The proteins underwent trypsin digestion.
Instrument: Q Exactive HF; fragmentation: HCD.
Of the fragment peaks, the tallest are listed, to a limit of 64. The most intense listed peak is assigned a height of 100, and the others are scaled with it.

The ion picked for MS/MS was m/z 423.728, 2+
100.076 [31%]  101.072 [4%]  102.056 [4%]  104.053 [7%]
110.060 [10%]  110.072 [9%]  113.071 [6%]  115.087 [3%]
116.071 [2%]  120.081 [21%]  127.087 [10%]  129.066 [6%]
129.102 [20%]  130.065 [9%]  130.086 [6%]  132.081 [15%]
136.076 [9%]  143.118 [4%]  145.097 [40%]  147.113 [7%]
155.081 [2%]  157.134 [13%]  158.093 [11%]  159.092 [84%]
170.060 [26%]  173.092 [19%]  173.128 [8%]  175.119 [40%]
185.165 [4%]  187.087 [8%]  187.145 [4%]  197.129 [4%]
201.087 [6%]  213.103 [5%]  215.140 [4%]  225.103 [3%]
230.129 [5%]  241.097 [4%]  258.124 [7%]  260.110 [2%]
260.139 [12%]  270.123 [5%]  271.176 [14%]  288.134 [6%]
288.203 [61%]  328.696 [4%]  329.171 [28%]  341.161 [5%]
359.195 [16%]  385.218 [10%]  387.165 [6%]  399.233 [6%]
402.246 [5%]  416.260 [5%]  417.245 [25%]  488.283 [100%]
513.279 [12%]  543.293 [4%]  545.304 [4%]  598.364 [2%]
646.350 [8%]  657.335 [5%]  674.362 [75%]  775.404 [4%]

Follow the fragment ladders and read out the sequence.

Neutral precursor mass: 845.441 Da, from m/z 423.728 at charge 2+.

Reading the y ions from the C-terminus, with water plus a proton (19.018) as the start:
y1 175.119: +156.101 = R
y2 288.203: +113.084 = L/I
y3 417.245: +129.042 = E
y4 488.283: +71.038 = A
y5 674.362: +186.079 = W
y6 775.404: +101.042 = T
Last y ion to MH+: 71.04 = A

The peptide assignment is ATWAELR, for which the calculated mass is 845.440 Da. Telling L from I takes more than these masses.

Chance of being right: 0.99
Explained peaks:
488.28 → y4
159.09 → imm(W)
674.36 → y5
288.20 → y2
145.10 → a2
175.12 → y1
329.17 → y5-NH3²⁺
417.25 → y3
173.09 → b2
271.18 → y2-NH3
260.14 → int TW-CO
158.09 → y1-NH3
258.12 → int WA
387.17 → int WAE
288.13 → int TW
201.09 → int AE
399.23 → y3-H2O
230.13 → int WA-CO
270.12 → int TW-H2O
657.34 → y5-NH3
341.16 → b3-H2O
775.40 → y6
102.06 → imm(E)
155.08 → b2-H2O